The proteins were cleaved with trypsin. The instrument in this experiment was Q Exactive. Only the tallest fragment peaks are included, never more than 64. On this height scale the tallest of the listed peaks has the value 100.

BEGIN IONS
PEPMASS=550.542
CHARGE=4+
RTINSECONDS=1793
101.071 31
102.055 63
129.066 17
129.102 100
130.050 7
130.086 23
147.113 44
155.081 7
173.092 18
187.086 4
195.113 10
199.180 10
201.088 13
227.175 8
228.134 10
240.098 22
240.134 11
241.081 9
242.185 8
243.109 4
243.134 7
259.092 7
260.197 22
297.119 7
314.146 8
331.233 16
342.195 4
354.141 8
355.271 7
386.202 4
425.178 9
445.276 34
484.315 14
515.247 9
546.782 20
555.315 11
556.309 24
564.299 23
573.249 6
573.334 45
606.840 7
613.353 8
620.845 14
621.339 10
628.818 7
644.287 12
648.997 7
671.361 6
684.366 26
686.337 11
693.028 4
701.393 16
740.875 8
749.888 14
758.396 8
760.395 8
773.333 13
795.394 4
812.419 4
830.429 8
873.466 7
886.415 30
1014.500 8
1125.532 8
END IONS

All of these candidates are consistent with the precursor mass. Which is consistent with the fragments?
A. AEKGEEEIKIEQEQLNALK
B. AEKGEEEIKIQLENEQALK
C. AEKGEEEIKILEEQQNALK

C, AEKGEEEIKILEEQQNALK.

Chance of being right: 0.99
Identified fragments: immonium Q = 101.071, immonium E = 102.055, y1-H2O = 129.102, y1-NH3 = 130.086, y1 = 147.113, a2 = 173.092, int. IL-CO = 199.180, b2 = 201.088, int. IL = 227.175, int. EE-H2O = 241.081, y2-H2O = 242.185, int. QN = 243.109, int. EI = 243.134, int. EE = 259.092, y2 = 260.197, int. QNA = 314.146, y3 = 331.233, int. IKI = 355.271, b4 = 386.202, y4 = 445.276, int. EIKI = 484.315, b5 = 515.247, y5-NH3 = 556.309, b10 2+ = 564.299, y5 = 573.334, b11 2+ = 620.845, b6 = 644.287, y6-NH3 = 684.366, y6 = 701.393, b13-H2O 2+ = 740.875, b13 2+ = 749.888, b7 = 773.333, y7-H2O = 812.419, y7 = 830.429, b8 = 886.415, b9 = 1014.500